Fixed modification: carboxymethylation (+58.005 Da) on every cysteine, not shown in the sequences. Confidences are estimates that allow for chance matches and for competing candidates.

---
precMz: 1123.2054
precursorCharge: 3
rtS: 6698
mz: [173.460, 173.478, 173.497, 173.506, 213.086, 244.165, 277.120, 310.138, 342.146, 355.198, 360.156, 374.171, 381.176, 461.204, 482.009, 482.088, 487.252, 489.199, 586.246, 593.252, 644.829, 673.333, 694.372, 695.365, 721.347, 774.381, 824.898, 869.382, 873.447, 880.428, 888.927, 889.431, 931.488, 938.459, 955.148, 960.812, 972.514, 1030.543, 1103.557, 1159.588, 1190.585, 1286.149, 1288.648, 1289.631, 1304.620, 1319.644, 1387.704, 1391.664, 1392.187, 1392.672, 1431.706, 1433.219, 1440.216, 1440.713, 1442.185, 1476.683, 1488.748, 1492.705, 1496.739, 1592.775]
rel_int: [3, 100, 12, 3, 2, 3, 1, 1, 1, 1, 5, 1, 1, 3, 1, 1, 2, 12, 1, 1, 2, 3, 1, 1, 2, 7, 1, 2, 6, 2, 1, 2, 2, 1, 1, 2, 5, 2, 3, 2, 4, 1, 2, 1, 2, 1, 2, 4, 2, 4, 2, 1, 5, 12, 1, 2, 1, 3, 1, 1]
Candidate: DPFEPPDAPDKPIVEEVTSNSMVVTWNEPK (prob. 0.99)
Elemental formula: C150H227N35O51S | Precursor error: -0.7 ppm | Share of listed intensity explained: 39% | Backbone bonds with an ion: 17 of 29 | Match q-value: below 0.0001 | Residues the ladder does not order: D1-P2, P6-A8, P9-E16, N27-E28, P29-K30
Fragment assignments: 1440.713 -> y26^2+ M+1, 489.199 -> b4, 774.381 -> y6, 873.447 -> y7, 360.156 -> b3, 972.514 -> y8, 1440.216 -> y26^2+, 1392.672 -> y12 M+1, 1391.664 -> y12, 1190.585 -> y10, 1492.705 -> y13, 461.204 -> a4, 1103.557 -> y9, 673.333 -> y5, 244.165 -> y2, 1431.706 -> y26-NH3^2+, 889.431 -> b16^2+ M+1, 1304.620 -> y11, 487.252 -> y4, 213.086 -> b2, 869.382 -> b8, 381.176 -> int PPDA, 374.171 -> int PFE, 355.198 -> y3-H2O, 888.927 -> b16^2+, 342.146 -> b3-H2O, 310.138 -> int PPD, 586.246 -> b5, 938.459 -> b17^2+

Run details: Biological source: Sus scrofa. Experimental condition: material: vocal fold; treatment: decellularized. Proteins were cut into peptides with trypsin. The measurements were made on Orbitrap Fusion.